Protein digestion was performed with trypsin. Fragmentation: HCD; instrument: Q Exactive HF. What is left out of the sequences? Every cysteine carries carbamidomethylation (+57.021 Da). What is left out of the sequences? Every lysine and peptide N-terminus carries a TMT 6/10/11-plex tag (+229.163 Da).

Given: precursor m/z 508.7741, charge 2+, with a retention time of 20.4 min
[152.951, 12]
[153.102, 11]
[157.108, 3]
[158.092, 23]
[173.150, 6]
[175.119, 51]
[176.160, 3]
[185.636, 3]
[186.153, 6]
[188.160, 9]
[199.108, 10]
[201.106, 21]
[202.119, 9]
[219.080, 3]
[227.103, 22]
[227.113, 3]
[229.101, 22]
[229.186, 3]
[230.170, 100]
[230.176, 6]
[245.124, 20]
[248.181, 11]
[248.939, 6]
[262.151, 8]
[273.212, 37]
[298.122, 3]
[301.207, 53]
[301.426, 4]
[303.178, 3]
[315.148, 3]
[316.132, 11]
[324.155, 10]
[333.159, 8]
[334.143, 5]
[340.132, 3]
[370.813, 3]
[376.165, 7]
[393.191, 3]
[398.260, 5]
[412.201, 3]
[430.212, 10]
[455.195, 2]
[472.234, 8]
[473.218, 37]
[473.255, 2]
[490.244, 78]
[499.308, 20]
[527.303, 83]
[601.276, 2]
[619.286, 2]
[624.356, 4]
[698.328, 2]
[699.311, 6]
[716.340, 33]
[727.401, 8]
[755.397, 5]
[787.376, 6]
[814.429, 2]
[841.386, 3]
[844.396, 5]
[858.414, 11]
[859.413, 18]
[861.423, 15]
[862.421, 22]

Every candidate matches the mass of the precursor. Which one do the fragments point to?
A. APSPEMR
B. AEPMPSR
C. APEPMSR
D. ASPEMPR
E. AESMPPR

Final answer: C, APEPMSR.

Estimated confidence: high, 99%
Labelled peaks: y1 175.12; y2 262.15; y3 393.19; y4 490.24; y5 619.29; y6 716.34; b1 301.21; b2 398.26; b3 527.30; b4 624.36; b5 755.40; y1-H2O 157.11; y1-NH3 158.09; y2-NH3 245.12; y3-NH3 376.17; y4-H2O 472.23; y4-NH3 473.22; y5-H2O 601.28; y6-H2O 698.33; y6-NH3 699.31; a1 273.21; a3 499.31; a5 727.40; PE-CO internal 199.11; PM-CO internal 201.11; MS internal 219.08; PE internal 227.10; PM internal 229.10; PMS-H2O internal 298.12; PMS internal 316.13; PEP internal 324.16; PEPM internal 455.20; tag ion 230.17